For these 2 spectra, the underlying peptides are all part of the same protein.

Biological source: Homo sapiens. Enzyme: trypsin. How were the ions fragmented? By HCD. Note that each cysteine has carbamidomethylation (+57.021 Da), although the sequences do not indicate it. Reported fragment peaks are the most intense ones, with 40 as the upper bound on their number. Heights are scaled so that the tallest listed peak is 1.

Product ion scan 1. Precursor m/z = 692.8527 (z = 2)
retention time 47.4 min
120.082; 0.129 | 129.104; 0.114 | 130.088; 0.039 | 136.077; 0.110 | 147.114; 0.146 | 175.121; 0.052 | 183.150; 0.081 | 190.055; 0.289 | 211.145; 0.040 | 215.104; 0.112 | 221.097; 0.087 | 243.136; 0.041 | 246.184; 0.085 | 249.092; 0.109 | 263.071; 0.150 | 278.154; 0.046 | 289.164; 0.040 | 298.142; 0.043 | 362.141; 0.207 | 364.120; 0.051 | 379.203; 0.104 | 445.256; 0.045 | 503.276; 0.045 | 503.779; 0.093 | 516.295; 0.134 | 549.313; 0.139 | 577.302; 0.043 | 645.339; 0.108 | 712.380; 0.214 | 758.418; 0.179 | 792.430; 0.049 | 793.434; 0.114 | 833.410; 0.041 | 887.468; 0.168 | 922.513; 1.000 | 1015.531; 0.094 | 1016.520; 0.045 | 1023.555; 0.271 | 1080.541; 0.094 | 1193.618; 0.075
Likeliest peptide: VDM(ox)TPIYGLTMK (prob. 99%)
Fragment annotation: 129.104 [y(1)-H2O] | 130.088 [y(1)-NH3] | 136.077 [immonium Y] | 147.114 [y(1)] | 183.150 [internal-PI-CO] | 211.145 [internal-PI] | 215.104 [b(2)] | 221.097 [internal-M(ox)T-CO] | 249.092 [internal-M(ox)T] | 263.071 [internal-DM(ox)] | 278.154 [y(2)] | 298.142 [b(3)-CH4SO] | 362.141 [b(3)] | 364.120 [internal-DM(ox)T] | 379.203 [y(3)] | 503.276 [y(9)-H2O++] | 503.779 [y(9)-NH3++] | 549.313 [y(5)] | 712.380 [y(6)] | 922.513 [y(8)] | 1023.555 [y(9)]

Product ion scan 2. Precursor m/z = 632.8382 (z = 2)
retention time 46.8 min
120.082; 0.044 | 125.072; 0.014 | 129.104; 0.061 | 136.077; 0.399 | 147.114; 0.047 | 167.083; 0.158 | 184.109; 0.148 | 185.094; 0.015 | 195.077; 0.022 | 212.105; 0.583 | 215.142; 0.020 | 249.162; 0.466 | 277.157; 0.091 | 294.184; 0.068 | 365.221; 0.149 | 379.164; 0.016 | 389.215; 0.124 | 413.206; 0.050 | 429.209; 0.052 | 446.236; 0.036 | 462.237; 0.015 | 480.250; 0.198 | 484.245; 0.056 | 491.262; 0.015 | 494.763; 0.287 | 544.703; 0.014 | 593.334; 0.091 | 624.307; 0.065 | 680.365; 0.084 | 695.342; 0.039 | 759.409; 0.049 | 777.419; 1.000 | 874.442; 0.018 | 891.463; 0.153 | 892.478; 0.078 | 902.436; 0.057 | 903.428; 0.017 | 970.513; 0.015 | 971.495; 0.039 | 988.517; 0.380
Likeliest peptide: YLPNPSLN(deam)AFK (prob. 99%)
Fragment annotation: 120.082 [immonium F] | 129.104 [y(1)-H2O] | 136.077 [immonium Y] | 147.114 [y(1)] | 167.083 [internal-PS-H2O] | 184.109 [internal-PN-CO] | 185.094 [internal-PS] | 212.105 [internal-PN] | 249.162 [a(2)] | 277.157 [b(2)] | 294.184 [y(2)] | 365.221 [y(3)] | 389.215 [y(7)++] | 413.206 [internal-PSLN(deam)] | 446.236 [y(8)++] | 462.237 [y(4)-H2O] | 480.250 [y(4)] | 484.245 [internal-PSLN(deam)A] | 494.763 [y(9)++] | 593.334 [y(5)] | 624.307 [internal-PNPSLN(deam)] | 680.365 [y(6)] | 759.409 [y(7)-H2O] | 777.419 [y(7)] | 874.442 [y(8)-NH3] | 891.463 [y(8)] | 970.513 [y(9)-H2O] | 971.495 [b(9)] | 988.517 [y(9)]

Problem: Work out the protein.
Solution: Cytochrome P450 1A1 (CYP1A1, P04798).

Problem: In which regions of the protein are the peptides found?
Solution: YLPNPSLNAFK (242-252), VDMTPIYGLTMK (488-499).

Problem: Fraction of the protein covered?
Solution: 23/512 residues (4%).